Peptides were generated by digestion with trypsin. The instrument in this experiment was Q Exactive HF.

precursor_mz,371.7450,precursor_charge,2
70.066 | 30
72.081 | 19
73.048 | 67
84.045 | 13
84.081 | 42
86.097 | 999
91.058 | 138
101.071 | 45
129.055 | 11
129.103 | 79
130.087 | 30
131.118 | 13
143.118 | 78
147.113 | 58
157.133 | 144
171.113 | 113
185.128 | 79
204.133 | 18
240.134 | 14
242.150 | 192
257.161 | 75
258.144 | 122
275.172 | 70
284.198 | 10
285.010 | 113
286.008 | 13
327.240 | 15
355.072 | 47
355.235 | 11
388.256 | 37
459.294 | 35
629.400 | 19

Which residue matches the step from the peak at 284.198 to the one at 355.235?
Observed 71.037, residue mass 71.037, matched to alanine (A).

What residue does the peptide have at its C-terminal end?
Lysine (K).

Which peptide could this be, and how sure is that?
1) LGLAIQK [confident]

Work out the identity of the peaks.
immonium Q-NH3 = 84.045, immonium K-NH3 = 84.081, immonium L/I = 86.097, immonium Q = 101.071, y1-H2O = 129.103, y1-NH3 = 130.087, a2 = 143.118, y1 = 147.113, LA-CO internal = 157.133, b2 = 171.113, LA internal = 185.128, IQ internal = 242.150, y2-H2O = 257.161, y2-NH3 = 258.144, y2 = 275.172, b3 = 284.198, a4 = 327.240, b4 = 355.235, y3 = 388.256, y4 = 459.294, y6 = 629.400